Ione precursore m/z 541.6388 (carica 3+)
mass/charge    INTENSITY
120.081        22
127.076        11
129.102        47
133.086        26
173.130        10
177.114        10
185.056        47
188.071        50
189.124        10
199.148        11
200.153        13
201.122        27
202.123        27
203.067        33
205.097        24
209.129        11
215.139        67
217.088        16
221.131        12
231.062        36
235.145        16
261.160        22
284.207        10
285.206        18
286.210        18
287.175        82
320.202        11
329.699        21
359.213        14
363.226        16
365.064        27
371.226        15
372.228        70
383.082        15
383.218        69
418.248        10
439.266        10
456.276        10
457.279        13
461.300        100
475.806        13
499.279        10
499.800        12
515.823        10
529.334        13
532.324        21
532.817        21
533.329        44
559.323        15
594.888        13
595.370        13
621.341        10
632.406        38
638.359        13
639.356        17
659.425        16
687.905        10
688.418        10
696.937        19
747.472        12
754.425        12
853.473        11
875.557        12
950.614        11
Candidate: DDESLIKYKKTLLG
Confidence in the match: good, 90%
Other possibilities: nothing close
Mods: none
Formula: C73H123N17O24
Theoretical neutral mass: 1621.8927 Da
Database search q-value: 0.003
Protein match: Rho GDP-dissociation inhibitor 2 (ARHGDIB, P52566)
Species: Homo sapiens
Neutral mass: 1621.895 Da
Order taken from the database: S4-I6, K7-L12, L13-G14
Interpreted peaks:
  189.124 y(2)
  203.067 a(2)
  231.062 b(2)
  475.806 y(8)^2
  632.406 y(11)^2
  688.418 y(12)-NH3^2
  950.614 y(8)

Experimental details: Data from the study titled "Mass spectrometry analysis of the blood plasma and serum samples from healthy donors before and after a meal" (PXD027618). The analysed material came from Homo sapiens. Conditions of this sample: material: blood serum; clinical group: healthy; extract: endogenous peptides (below 10 kDa ultrafiltrate, C18 desalted). Was there a digestion step? No, the peptides were measured without protease treatment. Mass spectrometer used: Q Exactive HF.